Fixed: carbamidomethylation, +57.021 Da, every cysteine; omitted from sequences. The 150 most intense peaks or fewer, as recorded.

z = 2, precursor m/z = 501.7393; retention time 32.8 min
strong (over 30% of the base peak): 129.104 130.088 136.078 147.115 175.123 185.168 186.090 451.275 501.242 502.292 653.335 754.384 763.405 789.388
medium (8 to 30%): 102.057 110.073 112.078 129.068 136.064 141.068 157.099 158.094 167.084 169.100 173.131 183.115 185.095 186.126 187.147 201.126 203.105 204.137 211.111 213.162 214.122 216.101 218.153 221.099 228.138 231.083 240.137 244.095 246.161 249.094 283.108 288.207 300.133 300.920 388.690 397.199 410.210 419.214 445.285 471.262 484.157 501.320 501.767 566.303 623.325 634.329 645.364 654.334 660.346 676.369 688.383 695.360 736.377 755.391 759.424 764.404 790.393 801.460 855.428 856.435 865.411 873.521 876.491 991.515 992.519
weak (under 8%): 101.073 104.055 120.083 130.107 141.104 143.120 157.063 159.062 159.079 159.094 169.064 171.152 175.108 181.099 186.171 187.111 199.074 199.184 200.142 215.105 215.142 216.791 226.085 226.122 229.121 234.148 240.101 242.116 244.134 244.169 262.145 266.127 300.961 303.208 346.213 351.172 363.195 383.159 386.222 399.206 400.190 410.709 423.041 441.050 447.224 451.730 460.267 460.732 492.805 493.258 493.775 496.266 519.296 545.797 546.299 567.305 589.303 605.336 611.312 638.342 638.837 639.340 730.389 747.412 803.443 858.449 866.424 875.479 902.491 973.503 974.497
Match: M[Oxidation]TTSDYLR
Probability correct: 99%
Intensity explained: 23%
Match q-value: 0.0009
Stretches of unproven order: none
Annotation:
m/z 104.06: immonium M
m/z 136.08: immonium Y
m/z 158.09: y(1)-17
m/z 175.12: y(1)
m/z 185.10: b(2)-64
m/z 221.10: a(2)
m/z 231.08: b(2)-18
m/z 249.09: b(2)
m/z 288.21: y(2)
m/z 419.21: y(7)-18(2+)
m/z 451.28: y(3)
m/z 566.30: y(4)
m/z 567.31: y(4) iso1
m/z 653.34: y(5)
m/z 654.33: y(5) iso1
m/z 736.38: y(6)-18
m/z 754.38: y(6)
m/z 755.39: y(6) iso1
m/z 855.43: y(7)
m/z 856.44: y(7) iso1
Likely interfering peptide: INANVDLSANKTDK, charge 3, m/z 501.61; its peaks: y(1) 147.12, b(2) 228.14, y(2) 262.15, y(3) 363.20, y(5) 605.34, y(6) 676.37, y(7) 763.41, y(8) 876.49, y(9) 991.52

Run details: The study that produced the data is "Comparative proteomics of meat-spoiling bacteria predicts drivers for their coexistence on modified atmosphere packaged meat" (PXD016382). The sample: material: bacterial cells; medium: meat simulation medium; time: exponential growth phase. The digest was prepared with trypsin. Fragmentation: HCD; instrument: Q Exactive HF-X.